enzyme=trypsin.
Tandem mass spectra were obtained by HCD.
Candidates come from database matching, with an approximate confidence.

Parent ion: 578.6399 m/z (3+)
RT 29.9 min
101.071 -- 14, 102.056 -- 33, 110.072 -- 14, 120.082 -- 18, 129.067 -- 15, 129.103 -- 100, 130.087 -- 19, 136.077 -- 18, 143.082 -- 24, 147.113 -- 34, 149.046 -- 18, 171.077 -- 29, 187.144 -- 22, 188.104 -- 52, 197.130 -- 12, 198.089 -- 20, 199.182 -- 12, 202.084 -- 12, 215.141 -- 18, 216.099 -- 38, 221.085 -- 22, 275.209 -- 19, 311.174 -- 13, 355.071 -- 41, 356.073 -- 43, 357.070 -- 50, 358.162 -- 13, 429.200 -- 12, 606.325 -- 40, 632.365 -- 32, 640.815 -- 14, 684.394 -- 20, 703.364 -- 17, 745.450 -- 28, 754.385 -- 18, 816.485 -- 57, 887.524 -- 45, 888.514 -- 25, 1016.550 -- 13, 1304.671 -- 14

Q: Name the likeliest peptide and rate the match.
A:
1) NTLTSSNEAALEDIKK [firm]

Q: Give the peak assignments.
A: imm E = 102.056; y1-H2O = 129.103; y1-NH3 = 130.087; y1 = 147.113; a2 = 188.104; b2-H2O = 198.089; b2 = 216.099; y2 = 275.209; b3-H2O = 311.174; LED internal = 358.162; ALED internal = 429.200; y5 = 632.365; y13 2+ = 703.364; y6 = 745.450; y7 = 816.485; y8 = 887.524; y12 = 1304.671